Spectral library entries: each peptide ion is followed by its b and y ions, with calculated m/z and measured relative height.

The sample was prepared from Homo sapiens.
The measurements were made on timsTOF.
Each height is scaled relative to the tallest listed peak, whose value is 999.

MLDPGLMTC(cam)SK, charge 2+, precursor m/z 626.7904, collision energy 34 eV
360.159: 315 (b3)
394.175: 421 (y3)
514.233: 237 (b5)
626.264: 151 (y5)
627.317: 453 (b6)
739.348: 999 (y6)
758.358: 131 (b7)
796.369: 375 (y7)
893.422: 315 (y8)
1008.449: 158 (y9)
1121.533: 361 (y10)

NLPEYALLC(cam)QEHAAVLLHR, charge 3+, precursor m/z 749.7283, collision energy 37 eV
312.178: 503 (y2)
425.262: 471 (y3)
454.230: 999 (b4)
538.346: 791 (y4)
637.414: 376 (y5)
667.343: 456 (y11(2+))
688.330: 687 (b6)
708.452: 711 (y6)
723.885: 703 (y12(2+))
779.489: 512 (y7)
780.427: 384 (y13(2+))
801.414: 192 (b7)
815.946: 855 (y14(2+))
897.478: 783 (y15(2+))
916.548: 799 (y8)
1010.525: 719 (y17(2+))
1045.590: 376 (y9)
1202.587: 368 (b10)
1333.679: 344 (y11)

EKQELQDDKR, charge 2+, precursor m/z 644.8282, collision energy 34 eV
258.145: 905 (b2)
303.214: 999 (y2)
386.203: 448 (b3)
418.241: 302 (y3)
515.246: 884 (b4)
533.268: 780 (y4)
628.330: 812 (b5)
661.326: 916 (y5)
756.389: 375 (b6)
774.410: 260 (y6)
871.416: 260 (b7)
903.453: 541 (y7)
986.443: 500 (b8)
1031.512: 239 (y8)

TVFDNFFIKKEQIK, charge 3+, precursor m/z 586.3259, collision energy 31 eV
463.219: 616 (b4)
647.880: 849 (y10(2+))
685.361: 999 (b11(2+))
705.393: 714 (y11(2+))
778.927: 743 (y12(2+))

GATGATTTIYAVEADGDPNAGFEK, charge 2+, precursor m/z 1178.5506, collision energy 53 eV
358.172: 340 (b5)
480.245: 639 (y4)
560.267: 124 (b7)
661.315: 721 (b8)
762.378: 536 (y7)
774.399: 937 (b9)
934.427: 319 (y9)
937.463: 762 (b10)
1008.500: 494 (b11)
1049.453: 999 (y10)
1120.491: 93 (y11)
1236.611: 463 (b13)
1249.533: 258 (y12)
1419.639: 669 (y14)
1422.675: 422 (b15)
1582.702: 741 (y15)

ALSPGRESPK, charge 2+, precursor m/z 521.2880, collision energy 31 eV
426.235: 456 (b5)
673.363: 266 (y6)
770.416: 312 (y7)
798.410: 320 (b8)
857.448: 999 (y8)
970.532: 104 (y9)

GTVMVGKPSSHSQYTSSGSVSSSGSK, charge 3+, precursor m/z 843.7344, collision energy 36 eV
389.185: 999 (b4)
648.822: 593 (b13(2+))
673.370: 330 (b7)
730.354: 457 (b14(2+))
738.363: 432 (y8)
824.393: 626 (b16(2+))
882.416: 483 (y10)
969.448: 517 (y11)
1071.009: 423 (y22(2+))

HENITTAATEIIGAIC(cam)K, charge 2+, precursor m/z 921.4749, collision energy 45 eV
381.152: 771 (b3)
420.228: 630 (y3)
491.265: 836 (y4)
494.236: 695 (b4)
548.286: 630 (y5)
595.283: 999 (b5)
696.331: 489 (b6)
767.368: 500 (b7)
774.454: 576 (y7)
838.405: 662 (b8)
903.497: 119 (y8)
939.453: 467 (b9)
1004.544: 467 (y9)
1068.496: 423 (b10)
1075.582: 662 (y10)
1294.664: 510 (b12)
1461.798: 98 (y14)

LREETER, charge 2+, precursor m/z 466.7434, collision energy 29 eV
270.192: 316 (b2)
304.162: 276 (y2)
399.235: 150 (b3)
405.209: 188 (y3)
528.278: 383 (b4)
534.252: 428 (y4)
629.325: 376 (b5)
663.294: 999 (y5)
758.368: 542 (b6)
819.396: 92 (y6)

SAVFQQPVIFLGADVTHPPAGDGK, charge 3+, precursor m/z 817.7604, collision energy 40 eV
258.145: 229 (b3)
405.213: 364 (b4)
447.220: 375 (y5)
533.272: 562 (b5)
641.325: 312 (y7)
661.330: 541 (b6)
895.975: 916 (y18(2+))
960.005: 999 (y19(2+))
978.500: 229 (y10)
1024.034: 687 (y20(2+))
1164.564: 780 (y12)
1221.586: 677 (y13)

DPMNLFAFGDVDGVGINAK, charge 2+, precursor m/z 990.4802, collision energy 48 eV
332.193: 421 (y3)
344.127: 610 (b3)
458.170: 210 (b4)
502.298: 662 (y5)
571.254: 273 (b5)
601.367: 599 (y6)
658.388: 820 (y7)
718.323: 579 (b6)
773.415: 620 (y8)
789.360: 473 (b7)
872.484: 999 (y9)
936.428: 526 (b8)
987.511: 494 (y10)
1044.532: 358 (y11)
1191.600: 526 (y12)
1207.545: 547 (b11)
1262.638: 463 (y13)
1409.706: 231 (y14)

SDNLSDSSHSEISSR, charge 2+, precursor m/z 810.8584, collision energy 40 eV
317.109: 939 (b3)
462.267: 839 (y4)
517.225: 999 (b5)
591.310: 969 (y5)
815.401: 360 (y7)
902.433: 719 (y8)
943.375: 639 (b9)
989.465: 490 (y9)
1104.492: 829 (y10)
1191.524: 380 (y11)
1304.608: 110 (y12)

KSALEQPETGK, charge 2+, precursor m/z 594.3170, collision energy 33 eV
305.182: 367 (y3)
400.255: 999 (b4)
434.225: 617 (y4)
531.277: 562 (y5)
657.357: 445 (b6)
788.378: 500 (y7)
972.500: 351 (y9)
1059.532: 390 (y10)